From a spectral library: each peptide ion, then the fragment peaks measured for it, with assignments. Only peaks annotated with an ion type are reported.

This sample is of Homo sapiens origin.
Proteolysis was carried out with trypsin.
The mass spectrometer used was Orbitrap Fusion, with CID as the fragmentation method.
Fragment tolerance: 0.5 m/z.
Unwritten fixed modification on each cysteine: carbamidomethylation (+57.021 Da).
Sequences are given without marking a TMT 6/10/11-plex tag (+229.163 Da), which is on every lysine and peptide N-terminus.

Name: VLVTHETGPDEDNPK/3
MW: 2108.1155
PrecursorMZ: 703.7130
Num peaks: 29
376.4 32 y1+
390.3 20 b5++
455.0 55 b6++
473.3 100 y2+
474.3 18 y2+ isotope
496.5 19 b7-H2O++
505.5 43 b7++
522.4 12 y7++
525.0 28 b8-H2O++
534.0 41 b8++
550.9 14 y8++
587.4 57 y3+
588.4 19 y3+ isotope
601.5 21 y9++
624.5 12 b4-H2O+
631.0 25 b10-H2O++
640.1 67 b10++
666.0 12 y10++
752.9 24 b12-H2O++
762.0 68 b12++
779.4 20 b5+
810.1 37 b13-H2O++
813.3 10 y5-H2O+
819.2 82 b13++
831.3 34 y5+
832.4 9 y5+ isotope
908.3 30 b6+
909.5 10 b6+ isotope
1009.3 9 b7+
Assignment confidence: almost certain

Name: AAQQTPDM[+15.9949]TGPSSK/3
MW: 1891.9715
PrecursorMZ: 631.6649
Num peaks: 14
301.3 7 b1+
324.2 25 y4++
376.3 37 y1+
463.4 17 y2+
500.3 11 b3+
550.4 10 y3+
573.8 34 y9-H2O++
582.9 100 y9++
595.3 24 b9++
614.9 85 b10-H2O++
647.5 64 y4+
704.3 29 y5+
729.3 70 b5+
730.5 20 b5+ isotope
Assignment confidence: almost certain

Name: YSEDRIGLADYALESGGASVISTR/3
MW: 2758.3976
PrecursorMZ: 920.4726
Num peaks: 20
675.4 100 b10++
724.3 20 b4+
756.9 11 b11++
790.3 12 y8+
792.4 29 b12++
799.0 8 y16++
847.3 16 y9+
884.4 13 y18++
904.5 39 b14-H2O++
934.3 19 y10+
935.2 9 y10+ isotope
957.0 10 b15++
985.2 8 b16++
1018.8 11 y20++
1063.2 14 y11+
1076.0 15 y21++
1142.6 8 b20++
1293.2 11 b23++
1410.6 40 y14+
1411.6 14 y14+ isotope
Assignment confidence: almost certain